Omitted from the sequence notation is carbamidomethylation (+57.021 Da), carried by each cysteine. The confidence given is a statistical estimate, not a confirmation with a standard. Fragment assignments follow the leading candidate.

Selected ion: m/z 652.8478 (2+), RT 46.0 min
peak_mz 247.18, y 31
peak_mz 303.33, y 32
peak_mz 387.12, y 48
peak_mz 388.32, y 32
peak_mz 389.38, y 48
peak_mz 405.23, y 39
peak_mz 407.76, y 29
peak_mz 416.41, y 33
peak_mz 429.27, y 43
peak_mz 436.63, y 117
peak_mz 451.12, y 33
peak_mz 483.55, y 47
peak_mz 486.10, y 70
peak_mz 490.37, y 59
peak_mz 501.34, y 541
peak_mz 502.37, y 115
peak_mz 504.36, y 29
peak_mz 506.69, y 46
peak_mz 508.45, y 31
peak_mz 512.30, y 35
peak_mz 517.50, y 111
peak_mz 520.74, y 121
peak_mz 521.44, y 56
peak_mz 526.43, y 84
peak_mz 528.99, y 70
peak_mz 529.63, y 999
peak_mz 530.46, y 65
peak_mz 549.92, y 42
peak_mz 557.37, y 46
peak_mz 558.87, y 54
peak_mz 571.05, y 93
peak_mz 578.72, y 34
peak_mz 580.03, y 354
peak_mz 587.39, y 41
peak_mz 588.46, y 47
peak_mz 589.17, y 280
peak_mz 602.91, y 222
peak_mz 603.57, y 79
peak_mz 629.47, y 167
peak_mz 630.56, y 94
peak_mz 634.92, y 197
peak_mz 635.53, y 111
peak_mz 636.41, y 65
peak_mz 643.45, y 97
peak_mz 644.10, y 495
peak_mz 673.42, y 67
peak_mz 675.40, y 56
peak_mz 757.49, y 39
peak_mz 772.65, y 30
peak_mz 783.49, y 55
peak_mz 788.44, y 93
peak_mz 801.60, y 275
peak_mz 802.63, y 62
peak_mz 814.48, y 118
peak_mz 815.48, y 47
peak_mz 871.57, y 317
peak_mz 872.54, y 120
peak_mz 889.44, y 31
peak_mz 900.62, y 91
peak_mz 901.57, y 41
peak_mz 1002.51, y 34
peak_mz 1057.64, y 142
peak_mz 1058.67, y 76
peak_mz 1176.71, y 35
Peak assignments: 303.33: y_2, 416.41: y_3, 517.50: y_4, 801.60: y_6, 900.62: y_7, 558.87: y_9²⁺, 587.39: y_10²⁺, 405.23: b_4, 504.36: b_5, 788.44: b_7, 889.44: b_8, 1002.51: b_9, 580.03: b_10²⁺, 783.49: y_6-H2O, 387.12: b_4-H2O, 871.57: b_8-H2O, 644.10: precursor-H2O²⁺, 802.63: y_6 iso1, 872.54: b_8-H2O iso1, 901.57: y_7 iso1
Sequence: MGSEVFHTLRK [firm]
Molecular formula: C57H93N17O16S
Calculated mass: 1303.6707 Da
Precursor error: +7.9 ppm
Bonds covered: 8 of 10
Protein: Enolase (eno, B5ZNA1)
Organism: Rhizobium leguminosarum

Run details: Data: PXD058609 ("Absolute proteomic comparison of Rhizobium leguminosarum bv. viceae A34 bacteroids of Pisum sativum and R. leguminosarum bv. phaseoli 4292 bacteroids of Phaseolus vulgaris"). Bacteroid proteomes of near isogenic Rhizobium leguminosarum strains were compared between pea nodules (bv. viciae A34) and common bean nodules (bv. phaseoli 4292). Absolute protein abundance was measured with a Hi3 spike-in standard, using three biological replicates each run three times. Conditions of this sample: material: root nodule bacteroids. The protease used was trypsin. Which instrument and fragmentation? LTQ Orbitrap and CID. Fragment masses are of low resolution, good to about 0.5 m/z.